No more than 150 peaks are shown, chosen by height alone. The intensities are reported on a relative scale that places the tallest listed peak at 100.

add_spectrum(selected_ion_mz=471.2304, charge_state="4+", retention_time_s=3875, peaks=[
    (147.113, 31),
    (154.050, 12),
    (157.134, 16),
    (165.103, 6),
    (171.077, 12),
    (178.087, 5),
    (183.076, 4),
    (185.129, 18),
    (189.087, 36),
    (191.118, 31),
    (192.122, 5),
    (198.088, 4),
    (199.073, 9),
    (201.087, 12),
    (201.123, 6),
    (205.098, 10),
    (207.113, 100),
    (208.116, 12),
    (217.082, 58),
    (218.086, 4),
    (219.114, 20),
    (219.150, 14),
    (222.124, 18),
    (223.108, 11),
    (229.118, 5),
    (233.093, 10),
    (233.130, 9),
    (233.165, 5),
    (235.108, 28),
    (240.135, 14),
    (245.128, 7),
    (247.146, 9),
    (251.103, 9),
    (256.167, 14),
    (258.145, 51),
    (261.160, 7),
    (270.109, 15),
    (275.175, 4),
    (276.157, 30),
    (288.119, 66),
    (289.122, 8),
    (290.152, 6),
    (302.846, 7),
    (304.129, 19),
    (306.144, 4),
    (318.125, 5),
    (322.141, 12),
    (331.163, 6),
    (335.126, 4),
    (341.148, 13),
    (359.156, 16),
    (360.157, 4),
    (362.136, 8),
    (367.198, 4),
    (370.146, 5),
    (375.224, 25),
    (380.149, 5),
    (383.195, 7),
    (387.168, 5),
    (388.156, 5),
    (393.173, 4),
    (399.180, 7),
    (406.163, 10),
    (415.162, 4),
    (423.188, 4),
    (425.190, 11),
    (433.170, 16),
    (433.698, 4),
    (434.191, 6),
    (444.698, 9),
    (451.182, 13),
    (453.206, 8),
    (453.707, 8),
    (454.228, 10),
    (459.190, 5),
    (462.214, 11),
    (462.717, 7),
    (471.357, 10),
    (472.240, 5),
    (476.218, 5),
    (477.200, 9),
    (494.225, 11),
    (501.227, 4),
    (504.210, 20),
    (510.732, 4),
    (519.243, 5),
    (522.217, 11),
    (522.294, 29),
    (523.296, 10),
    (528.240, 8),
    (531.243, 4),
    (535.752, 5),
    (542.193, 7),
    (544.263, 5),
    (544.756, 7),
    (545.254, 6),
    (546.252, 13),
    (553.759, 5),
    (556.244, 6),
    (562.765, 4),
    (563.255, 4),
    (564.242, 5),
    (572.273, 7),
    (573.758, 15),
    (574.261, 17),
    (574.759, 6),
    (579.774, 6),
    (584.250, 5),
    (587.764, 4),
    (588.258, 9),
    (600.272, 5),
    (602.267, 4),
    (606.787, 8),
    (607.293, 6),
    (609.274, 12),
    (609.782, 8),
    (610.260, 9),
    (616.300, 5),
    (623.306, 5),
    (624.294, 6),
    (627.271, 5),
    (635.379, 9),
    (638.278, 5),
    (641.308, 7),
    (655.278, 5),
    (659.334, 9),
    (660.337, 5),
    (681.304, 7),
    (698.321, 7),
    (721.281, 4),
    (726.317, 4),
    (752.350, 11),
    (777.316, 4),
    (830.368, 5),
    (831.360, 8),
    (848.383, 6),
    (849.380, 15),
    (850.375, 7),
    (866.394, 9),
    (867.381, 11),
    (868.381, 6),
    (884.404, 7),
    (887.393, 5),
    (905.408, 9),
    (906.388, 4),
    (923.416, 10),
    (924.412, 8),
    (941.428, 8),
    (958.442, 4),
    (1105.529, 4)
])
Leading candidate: AYSEALAAFGNGALFVEK, carrying an aluminium ion in place of three protons (+23.958 Da) at an undetermined site 0.90
Protein: Pyruvate carboxylase, mitochondrial (PC, P11498) | Protein positions: 220-237 | Measured neutral mass: 1880.892 Da
Labelled peaks: y(1)+ (147.11); y(3)+ (399.18); y(4)+ (546.25); y(5)+ (659.33); y(10)+ (1105.53); y(12)++ (624.29); b(2)+ (235.11); b(3)+ (322.14); b(4)+ (451.18); b(5)+ (522.22); y(4)-H2O+ (528.24); y(8)-NH3+ (884.40); y(9)-NH3+ (941.43); y(10)-H2O++ (544.26); y(10)-NH3++ (544.76); y(11)-H2O++ (579.77); b(3)-H2O+ (304.13); b(4)-H2O+ (433.17); b(5)-H2O+ (504.21); a(2)+ (207.11); a(4)+ (423.19); a(5)+ (494.23); internal ALA (256.17); internal SEA-H2O (270.11); internal SEA (288.12); internal AAF (290.15); a(2)+ iso1 (208.12); internal SEA iso1 (289.12); y(10)-NH3++ iso1 (545.25); y(5)+ iso1 (660.34)

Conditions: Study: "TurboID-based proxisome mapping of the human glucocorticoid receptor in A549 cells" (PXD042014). The sample material stems from Homo sapiens. The sample: strain: A549; material: cells; extract: streptavidin pull-down of biotinylated proteins. The proteins were cleaved with trypsin. Fragment spectra were generated by HCD and measured on Q Exactive HF.